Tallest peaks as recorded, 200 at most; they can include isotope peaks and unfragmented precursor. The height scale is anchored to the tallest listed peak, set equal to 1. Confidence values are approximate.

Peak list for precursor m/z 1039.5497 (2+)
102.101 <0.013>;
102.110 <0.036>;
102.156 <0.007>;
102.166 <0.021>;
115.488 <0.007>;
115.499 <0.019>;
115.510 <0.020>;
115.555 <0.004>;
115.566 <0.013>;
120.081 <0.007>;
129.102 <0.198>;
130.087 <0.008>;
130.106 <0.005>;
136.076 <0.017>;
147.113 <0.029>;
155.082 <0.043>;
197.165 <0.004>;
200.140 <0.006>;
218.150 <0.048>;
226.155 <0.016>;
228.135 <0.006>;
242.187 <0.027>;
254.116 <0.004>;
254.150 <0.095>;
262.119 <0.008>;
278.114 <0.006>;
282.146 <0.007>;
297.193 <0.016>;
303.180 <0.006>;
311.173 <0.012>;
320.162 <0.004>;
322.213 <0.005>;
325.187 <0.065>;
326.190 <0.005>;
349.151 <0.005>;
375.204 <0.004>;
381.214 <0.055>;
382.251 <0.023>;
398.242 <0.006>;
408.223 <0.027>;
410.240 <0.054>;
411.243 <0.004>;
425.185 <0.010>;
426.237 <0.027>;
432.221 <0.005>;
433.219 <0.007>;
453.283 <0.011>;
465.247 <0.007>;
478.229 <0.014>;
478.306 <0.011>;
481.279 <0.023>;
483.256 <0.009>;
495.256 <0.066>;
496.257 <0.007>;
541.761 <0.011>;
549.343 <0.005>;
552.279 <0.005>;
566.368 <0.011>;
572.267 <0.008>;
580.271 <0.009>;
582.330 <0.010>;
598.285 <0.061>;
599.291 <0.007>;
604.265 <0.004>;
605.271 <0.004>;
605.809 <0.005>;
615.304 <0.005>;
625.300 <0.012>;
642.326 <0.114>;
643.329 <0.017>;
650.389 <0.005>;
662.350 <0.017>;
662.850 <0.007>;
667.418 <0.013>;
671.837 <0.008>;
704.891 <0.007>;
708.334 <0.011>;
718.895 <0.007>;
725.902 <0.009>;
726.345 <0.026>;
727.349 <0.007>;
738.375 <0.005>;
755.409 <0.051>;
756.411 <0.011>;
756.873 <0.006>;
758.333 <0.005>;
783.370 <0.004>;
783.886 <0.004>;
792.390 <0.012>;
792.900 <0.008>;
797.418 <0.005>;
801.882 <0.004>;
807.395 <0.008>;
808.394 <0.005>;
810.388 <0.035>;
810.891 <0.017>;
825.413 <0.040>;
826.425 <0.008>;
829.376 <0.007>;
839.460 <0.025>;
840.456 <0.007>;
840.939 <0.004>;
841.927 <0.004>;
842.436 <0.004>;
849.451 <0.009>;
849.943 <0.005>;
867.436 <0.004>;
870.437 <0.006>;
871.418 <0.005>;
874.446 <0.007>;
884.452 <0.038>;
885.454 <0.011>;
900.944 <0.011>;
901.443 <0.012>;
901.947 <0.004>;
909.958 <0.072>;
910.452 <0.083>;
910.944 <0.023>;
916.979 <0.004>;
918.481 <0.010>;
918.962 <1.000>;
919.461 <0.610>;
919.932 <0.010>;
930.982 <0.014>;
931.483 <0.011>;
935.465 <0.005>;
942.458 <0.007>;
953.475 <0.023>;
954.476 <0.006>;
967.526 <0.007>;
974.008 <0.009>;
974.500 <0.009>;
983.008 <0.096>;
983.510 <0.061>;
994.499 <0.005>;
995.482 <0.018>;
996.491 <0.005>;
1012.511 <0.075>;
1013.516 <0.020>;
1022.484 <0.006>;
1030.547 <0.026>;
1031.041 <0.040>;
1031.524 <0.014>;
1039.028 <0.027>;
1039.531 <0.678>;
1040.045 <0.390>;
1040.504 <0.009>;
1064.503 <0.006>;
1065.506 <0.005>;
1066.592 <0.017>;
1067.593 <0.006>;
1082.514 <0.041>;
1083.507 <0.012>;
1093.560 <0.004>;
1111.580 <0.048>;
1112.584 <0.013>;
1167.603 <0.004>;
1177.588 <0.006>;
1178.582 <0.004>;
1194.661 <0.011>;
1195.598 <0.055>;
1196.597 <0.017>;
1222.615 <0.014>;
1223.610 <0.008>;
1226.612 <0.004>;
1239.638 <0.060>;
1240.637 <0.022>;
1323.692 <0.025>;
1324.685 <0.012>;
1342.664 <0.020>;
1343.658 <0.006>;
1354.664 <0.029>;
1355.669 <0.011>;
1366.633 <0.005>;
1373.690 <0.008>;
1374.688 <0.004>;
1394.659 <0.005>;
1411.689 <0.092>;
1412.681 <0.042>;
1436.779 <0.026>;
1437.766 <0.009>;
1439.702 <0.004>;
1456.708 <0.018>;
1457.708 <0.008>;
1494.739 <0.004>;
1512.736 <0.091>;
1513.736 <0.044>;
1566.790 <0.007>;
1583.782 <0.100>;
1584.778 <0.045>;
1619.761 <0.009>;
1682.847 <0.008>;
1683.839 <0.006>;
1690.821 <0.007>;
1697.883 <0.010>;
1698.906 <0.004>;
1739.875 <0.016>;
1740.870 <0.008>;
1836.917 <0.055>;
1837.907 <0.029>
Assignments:
918.962	y17(2+)
919.461	y17(2+) isotope
129.102	y1-18
642.326	y5
1583.782	y14
983.008	y18(2+)
254.150	PGV internal
1411.689	y12
1512.736	y13
910.452	y17-18(2+) isotope
1012.511	y8
909.958	y17-18(2+)
495.256	y4
325.187	PGVA internal
983.510	y18(2+) isotope
1239.638	y10
1836.917	y17
381.214	y3
755.409	y6
218.150	y2
1111.580	y9
1584.778	y14 isotope
1513.736	y13 isotope
155.082	PG internal
1412.681	y12 isotope
1031.041	prec-17(2+)
884.452	y7
1354.664	y11
1837.907	y17 isotope
147.113	y1
242.187	b2
426.237	PGVAT internal
1436.779	b14
1030.547	prec-18(2+)
1323.692	b13
839.460	b9
1240.637	y10 isotope
1013.516	y8 isotope
995.482	y8-17
1066.592	b11
643.329	y5 isotope
662.350	b13(2+)
136.076	imm Y
1739.875	y16
226.155	KP internal
1222.615	y10-17
478.229	y4-17
930.982	b17(2+)
667.418	b7
1112.584	y9 isotope
625.300	y5-17
792.390	y14(2+)
1324.685	b13 isotope
931.483	b17(2+) isotope
1194.661	b12
756.411	y6 isotope
566.368	b6
1355.669	y11 isotope
885.454	y7 isotope
478.306	b5-17
425.185	FNY internal
1697.883	b16
849.451	b16(2+)
974.008	y18-18(2+)
483.256	PGVATG internal
130.087	y1-17
262.119	FN internal
1682.847	y15
1223.610	y10-17 isotope
1740.870	y16 isotope
120.081	imm F
662.850	b13(2+) isotope
840.456	b9 isotope
718.895	b14(2+)
496.257	y4 isotope
967.526	b10
278.114	NY internal
870.437	y16(2+)
200.140	y2-18
1067.593	b11 isotope
1683.839	y15 isotope
756.873	y13(2+)
228.135	QV internal
326.190	PGVA internal isotope
130.106	y1-18 isotope
349.151	NYA internal
549.343	b6-17
650.389	b7-17
996.491	y8-17 isotope
994.499	y8-18
1394.659	y12-17
322.213	b3-17
375.204	IFN internal
840.939	b16-17(2+)
841.927	y15(2+)
842.436	y15(2+) isotope
1093.560	y9-18
Proposed peptides: {"IKPGVATGDQVQEIFNYAK": 0.99}
Mods: none | Bond coverage: 18 of 18 | Organism: Cellulophaga lytica | Neutral mass: 2077.085 Da | Specificity: one end was not made by the enzyme

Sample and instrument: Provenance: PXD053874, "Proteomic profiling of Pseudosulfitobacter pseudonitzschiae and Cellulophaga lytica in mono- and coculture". Organisms in this study: Cellulophaga lytica and Pseudosulfitobacter pseudonitzschiae. Sample conditions: material: cells from agar colonies; medium: RMAR agar (1.2% agar). The proteins were cleaved with trypsin. Mass spectrometer: Orbitrap Exploris 480. Fragmentation method: HCD.